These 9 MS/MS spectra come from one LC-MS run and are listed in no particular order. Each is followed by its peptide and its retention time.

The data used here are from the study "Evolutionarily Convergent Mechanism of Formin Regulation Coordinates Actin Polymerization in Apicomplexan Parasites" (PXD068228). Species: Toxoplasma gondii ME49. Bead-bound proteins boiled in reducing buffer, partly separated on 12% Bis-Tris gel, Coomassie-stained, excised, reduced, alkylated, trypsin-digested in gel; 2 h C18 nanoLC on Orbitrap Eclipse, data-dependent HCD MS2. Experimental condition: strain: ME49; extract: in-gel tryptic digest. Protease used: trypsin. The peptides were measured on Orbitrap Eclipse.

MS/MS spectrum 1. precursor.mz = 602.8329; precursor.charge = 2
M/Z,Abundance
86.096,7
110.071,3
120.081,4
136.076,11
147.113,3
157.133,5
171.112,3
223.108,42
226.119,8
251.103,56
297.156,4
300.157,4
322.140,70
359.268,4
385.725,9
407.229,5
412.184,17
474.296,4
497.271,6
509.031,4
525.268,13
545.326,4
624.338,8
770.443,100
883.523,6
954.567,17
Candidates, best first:
1) SYAIPQADIVK - 0.99
Peak assignments: {"770.443": "y7", "322.140": "b3", "251.103": "b2", "223.108": "a2", "412.184": "int(PQAD)", "954.567": "y9", "525.268": "int(PQADI)", "136.076": "Y immonium", "385.725": "y7(2+)", "226.119": "int(PQ)", "624.338": "int(PQADIV)", "86.096": "L/I immonium", "883.523": "y8", "545.326": "y5", "474.296": "y4", "359.268": "y3", "297.156": "int(PQA)", "300.157": "int(ADI)", "147.113": "y1"}
Eluted at 58.8 min

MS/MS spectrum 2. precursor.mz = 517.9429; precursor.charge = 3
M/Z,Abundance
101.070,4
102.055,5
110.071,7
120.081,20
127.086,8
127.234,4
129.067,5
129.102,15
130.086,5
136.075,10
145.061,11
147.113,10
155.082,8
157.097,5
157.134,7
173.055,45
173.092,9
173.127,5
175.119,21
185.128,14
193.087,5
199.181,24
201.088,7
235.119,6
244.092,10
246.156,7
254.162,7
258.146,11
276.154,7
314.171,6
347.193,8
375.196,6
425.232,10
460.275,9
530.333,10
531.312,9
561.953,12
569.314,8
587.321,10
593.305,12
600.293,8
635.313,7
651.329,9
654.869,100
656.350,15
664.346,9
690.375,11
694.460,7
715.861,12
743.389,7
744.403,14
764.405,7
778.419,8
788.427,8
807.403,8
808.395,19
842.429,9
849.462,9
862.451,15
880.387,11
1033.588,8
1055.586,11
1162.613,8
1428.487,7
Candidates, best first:
1) DGAPRPGLGAEALAEK - 0.99
Peak assignments: {"654.869": "y13(2+)", "173.055": "b2", "129.102": "y1-18", "1055.586": "y11", "690.375": "y14(2+)", "145.061": "a2", "258.146": "y2-18", "147.113": "y1", "244.092": "b3", "651.329": "b7", "531.312": "y5", "460.275": "y4", "788.427": "y8", "347.193": "y3", "764.405": "b8", "276.154": "y2", "314.171": "int(EAL)", "102.055": "E immonium", "130.086": "y1-17"}
Eluted at 43.0 min

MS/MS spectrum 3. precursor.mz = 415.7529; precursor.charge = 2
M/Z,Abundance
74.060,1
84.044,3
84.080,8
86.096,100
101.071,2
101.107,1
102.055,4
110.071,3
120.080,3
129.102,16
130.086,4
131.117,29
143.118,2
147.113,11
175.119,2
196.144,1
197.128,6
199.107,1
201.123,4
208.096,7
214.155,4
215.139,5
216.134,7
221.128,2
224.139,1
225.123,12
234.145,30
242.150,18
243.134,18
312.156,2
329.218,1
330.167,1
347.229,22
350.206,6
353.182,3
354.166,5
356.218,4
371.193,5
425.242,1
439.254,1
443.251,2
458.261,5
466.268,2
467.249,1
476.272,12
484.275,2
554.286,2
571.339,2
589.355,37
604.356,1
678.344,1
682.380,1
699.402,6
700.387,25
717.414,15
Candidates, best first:
1) LQIESLK - 0.90
2) LQIELSK - 0.05
Peak assignments (top candidate): {"86.096": "L/I immonium", "589.355": "y5", "700.387": "y6-17", "347.229": "y3", "243.134": "int(IE)", "242.150": "b2", "129.102": "y1-18", "717.414": "y6", "225.123": "b2-17", "476.272": "y4", "147.113": "y1", "84.080": "K-17 immonium", "350.206": "y6-18(2+)", "699.402": "y6-18", "215.139": "int(IE-28)", "458.261": "y4-18", "371.193": "int(QIE)", "130.086": "y1-17", "214.155": "a2", "201.123": "int(SL)", "102.055": "E immonium", "84.044": "E-18 immonium", "353.182": "int(QIE-18)", "554.286": "b5-17", "443.251": "int(IESL)", "312.156": "int(IES-18)", "466.268": "b4-18", "101.071": "Q immonium", "484.275": "b4", "467.249": "b4-17", "329.218": "y3-18", "224.139": "b2-18", "101.107": "K immonium", "330.167": "int(IES)"}
Eluted at 42.4 min

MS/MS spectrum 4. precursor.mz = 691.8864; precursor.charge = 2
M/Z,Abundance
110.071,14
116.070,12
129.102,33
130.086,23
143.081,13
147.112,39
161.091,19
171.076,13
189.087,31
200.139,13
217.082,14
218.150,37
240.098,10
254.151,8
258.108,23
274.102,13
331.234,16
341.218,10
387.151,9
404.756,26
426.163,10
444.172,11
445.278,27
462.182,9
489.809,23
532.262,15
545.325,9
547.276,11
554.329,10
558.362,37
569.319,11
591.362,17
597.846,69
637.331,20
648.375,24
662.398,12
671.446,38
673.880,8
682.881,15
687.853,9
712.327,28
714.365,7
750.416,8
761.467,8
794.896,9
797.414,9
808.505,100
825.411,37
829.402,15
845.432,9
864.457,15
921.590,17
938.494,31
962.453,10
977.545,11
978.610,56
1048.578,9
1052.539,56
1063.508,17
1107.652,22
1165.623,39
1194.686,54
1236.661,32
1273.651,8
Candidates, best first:
1) STSEGIHLINLAK - 0.99
Peak assignments: {"808.505": "y7", "597.846": "y11(2+)", "1052.539": "b10", "978.610": "y9", "1194.686": "y11", "1165.623": "b11", "147.112": "y1", "671.446": "y6", "218.150": "y2", "558.362": "y5", "825.411": "b8", "129.102": "y1-18", "1236.661": "b12", "938.494": "b9", "189.087": "b2", "712.327": "b7", "445.278": "y4", "404.756": "y7(2+)", "648.375": "y12(2+)", "130.086": "y1-17", "258.108": "b3-18", "489.809": "y9(2+)", "1107.652": "y10", "161.091": "a2", "921.590": "y8", "331.234": "y3", "682.881": "precursor-18(2+)", "110.071": "H immonium", "217.082": "int(SE)", "200.139": "y2-18", "171.076": "b2-18", "274.102": "int(SEG)", "444.172": "b5-18", "341.218": "int(LIN)", "554.329": "y10(2+)", "797.414": "a8", "545.325": "y10-18(2+)", "462.182": "b5", "387.151": "b4-18"}
Eluted at 55.3 min

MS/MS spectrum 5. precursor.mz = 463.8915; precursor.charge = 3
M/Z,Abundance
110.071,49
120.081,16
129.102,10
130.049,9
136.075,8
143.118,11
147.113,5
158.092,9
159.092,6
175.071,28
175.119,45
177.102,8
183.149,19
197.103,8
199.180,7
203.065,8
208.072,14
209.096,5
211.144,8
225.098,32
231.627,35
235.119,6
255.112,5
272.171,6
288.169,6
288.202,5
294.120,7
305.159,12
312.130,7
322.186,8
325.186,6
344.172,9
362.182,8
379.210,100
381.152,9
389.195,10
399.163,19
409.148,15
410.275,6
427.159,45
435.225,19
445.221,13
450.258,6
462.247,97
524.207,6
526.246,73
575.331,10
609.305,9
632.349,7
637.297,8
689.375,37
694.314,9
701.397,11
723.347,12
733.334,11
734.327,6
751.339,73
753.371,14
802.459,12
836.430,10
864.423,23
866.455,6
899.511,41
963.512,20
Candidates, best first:
1) DSSHPLGGLM(+15.99)GFR - 0.99
Peak assignments: {"379.210": "y3", "462.247": "y4-64", "751.339": "b8", "526.246": "y4", "110.071": "H immonium", "175.119": "y1", "427.159": "b4", "899.511": "y9-64", "689.375": "y7-64", "225.098": "int(SH)", "175.071": "a2", "864.423": "b9", "963.512": "y9", "183.149": "int(PL-28)", "399.163": "a4", "120.081": "F immonium", "409.148": "b4-18", "753.371": "y7", "723.347": "a8", "802.459": "y8-64", "305.159": "y2-17", "733.334": "b8-18", "836.430": "a9", "575.331": "y5-64", "158.092": "y1-17", "694.314": "b7", "362.182": "y3-17", "637.297": "b6", "322.186": "y2", "203.065": "b2", "211.144": "int(PL)", "197.103": "int(SH-28)", "294.120": "int(SSH-18)", "312.130": "int(SSH)", "632.349": "y6-64", "866.455": "y8", "325.186": "int(PLGG)", "235.119": "int(HP)", "524.207": "b5", "255.112": "y4-17(2+)"}
Eluted at 52.9 min

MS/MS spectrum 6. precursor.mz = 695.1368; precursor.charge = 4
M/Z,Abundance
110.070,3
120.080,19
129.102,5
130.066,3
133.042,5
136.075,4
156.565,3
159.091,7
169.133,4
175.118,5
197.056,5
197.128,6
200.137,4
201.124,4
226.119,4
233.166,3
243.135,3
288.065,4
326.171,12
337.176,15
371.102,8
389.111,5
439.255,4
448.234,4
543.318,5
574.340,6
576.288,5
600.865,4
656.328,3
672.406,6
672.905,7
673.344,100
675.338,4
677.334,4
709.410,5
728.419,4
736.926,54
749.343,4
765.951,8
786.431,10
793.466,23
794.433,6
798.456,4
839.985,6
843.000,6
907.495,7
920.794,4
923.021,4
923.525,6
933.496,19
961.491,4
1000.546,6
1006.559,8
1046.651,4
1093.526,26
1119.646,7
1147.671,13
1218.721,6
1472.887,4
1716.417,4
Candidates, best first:
1) AKLVVIAHDVTPVELVC(+57.02)FIPQLC(+57.02)R - 0.99
Peak assignments: {"673.344": "y5", "736.926": "b14(2+)", "1093.526": "y8", "793.466": "b15(2+)", "120.080": "F immonium", "933.496": "y7", "337.176": "y5(2+)", "1147.671": "b11", "326.171": "int(PVE)", "786.431": "y6", "672.905": "b13(2+) iso1", "923.525": "b17(2+) iso1", "574.340": "b11(2+)", "843.000": "b16(2+)", "672.406": "b13(2+)", "197.128": "int(PV)", "133.042": "C(cam) immonium", "576.288": "y4", "175.118": "y1", "226.119": "int(PQ)", "169.133": "int(PV-28)", "439.255": "int(PVEL)", "201.124": "int(VT)", "448.234": "y3", "200.137": "b2", "923.021": "b17(2+)", "728.419": "b14-17(2+)", "1046.651": "b10", "656.328": "y5-17", "243.135": "int(EL)", "110.070": "H immonium"}
Eluted at 104.7 min

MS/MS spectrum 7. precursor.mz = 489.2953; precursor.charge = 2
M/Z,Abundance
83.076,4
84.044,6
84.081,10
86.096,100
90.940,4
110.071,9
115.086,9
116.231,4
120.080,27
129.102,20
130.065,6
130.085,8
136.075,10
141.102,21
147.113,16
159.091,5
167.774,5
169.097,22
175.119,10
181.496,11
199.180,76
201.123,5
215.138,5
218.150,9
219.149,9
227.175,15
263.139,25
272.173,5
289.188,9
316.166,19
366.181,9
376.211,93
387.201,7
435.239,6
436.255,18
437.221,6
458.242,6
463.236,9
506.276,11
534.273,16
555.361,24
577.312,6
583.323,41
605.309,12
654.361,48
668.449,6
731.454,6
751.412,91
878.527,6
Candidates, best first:
1) LLPAFFAAK - 0.99
Peak assignments: {"86.096": "L/I immonium", "376.211": "y7(2+)", "751.412": "y7", "199.180": "a2", "654.361": "y6", "583.323": "y5", "120.080": "F immonium", "169.097": "int(PA)", "141.102": "int(PA-28)", "129.102": "y1-18", "316.166": "int(PAF)", "436.255": "y4", "147.113": "y1", "534.273": "int(PAFFA)", "227.175": "b2", "605.309": "int(PAFFAA)", "84.081": "K-17 immonium", "463.236": "int(PAFF)", "289.188": "y3", "218.150": "y2", "366.181": "int(AFF)", "130.085": "y1-17", "437.221": "int(AFFA)", "201.123": "y2-17"}
Eluted at 78.3 min

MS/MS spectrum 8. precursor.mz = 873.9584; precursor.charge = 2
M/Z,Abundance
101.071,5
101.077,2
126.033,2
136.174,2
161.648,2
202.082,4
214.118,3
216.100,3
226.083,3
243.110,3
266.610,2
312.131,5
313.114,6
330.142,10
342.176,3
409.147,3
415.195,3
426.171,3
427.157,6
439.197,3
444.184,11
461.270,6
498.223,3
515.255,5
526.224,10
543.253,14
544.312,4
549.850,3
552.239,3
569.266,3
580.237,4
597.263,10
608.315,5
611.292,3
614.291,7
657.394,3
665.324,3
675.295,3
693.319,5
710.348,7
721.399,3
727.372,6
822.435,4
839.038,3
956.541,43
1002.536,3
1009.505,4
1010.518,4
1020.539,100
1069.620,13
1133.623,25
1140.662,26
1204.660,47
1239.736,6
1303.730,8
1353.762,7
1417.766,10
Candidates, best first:
1) NSQNVALPTTLM(+15.99)SNLK - 0.99
Peak assignments: {"1020.539": "y9", "1204.660": "y11", "956.541": "y9-64", "1140.662": "y11-64", "1133.623": "y10", "543.253": "b5", "1069.620": "y10-64", "444.184": "b4", "597.263": "b6-17", "526.224": "b5-17", "330.142": "b3", "1417.766": "y13", "1303.730": "y12", "614.291": "b6", "710.348": "b7-17", "461.270": "y4", "427.157": "b4-17", "313.114": "b3-17", "727.372": "b7", "1239.736": "y12-64", "312.131": "b3-18", "101.071": "Q immonium", "515.255": "a5", "608.315": "y5", "1010.518": "b10-17 iso1", "544.312": "y5-64", "822.435": "y7", "1009.505": "b10-17", "202.082": "b2", "721.399": "y6", "1002.536": "y9-18", "657.394": "y6-64", "243.110": "int(QN)", "216.100": "int(SQ)", "426.171": "b4-18", "214.118": "int(NV)", "342.176": "int(QNV)"}
Eluted at 65.4 min

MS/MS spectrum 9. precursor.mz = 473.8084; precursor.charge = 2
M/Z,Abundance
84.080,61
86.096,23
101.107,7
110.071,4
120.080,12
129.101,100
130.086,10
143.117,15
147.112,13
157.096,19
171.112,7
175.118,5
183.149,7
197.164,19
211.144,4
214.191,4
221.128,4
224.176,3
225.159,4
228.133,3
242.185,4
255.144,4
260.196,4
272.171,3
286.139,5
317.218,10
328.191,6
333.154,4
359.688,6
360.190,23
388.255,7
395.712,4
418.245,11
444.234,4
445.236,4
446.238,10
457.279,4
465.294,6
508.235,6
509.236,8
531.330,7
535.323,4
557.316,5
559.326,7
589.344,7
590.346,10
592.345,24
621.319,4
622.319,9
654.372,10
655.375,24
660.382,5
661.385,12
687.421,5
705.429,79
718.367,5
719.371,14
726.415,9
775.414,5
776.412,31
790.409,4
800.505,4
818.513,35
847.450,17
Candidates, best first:
1) KILGFAGIK - 0.99
Peak assignments: {"129.101": "y1-18", "705.429": "y7", "84.080": "K-17 immonium", "818.513": "y8", "592.345": "y6", "86.096": "L/I immonium", "147.112": "y1", "120.080": "F immonium", "317.218": "y3", "130.086": "y1-17", "388.255": "y4", "101.107": "a1", "465.294": "precursor-17(2+)", "687.421": "b7", "800.505": "b8", "535.323": "y5", "333.154": "int(GFAG)", "260.196": "y2", "242.185": "b2", "214.191": "a2", "225.159": "b2-17", "224.176": "b2-18"}
Another precursor seems to contribute: VADAGLFPR, charge 2, m/z 473.26; its peaks: b2 171.112, y1 175.118, y2 272.171, b3 286.139, y5 589.344, y6 660.382, y7 775.414
Eluted at 48.0 min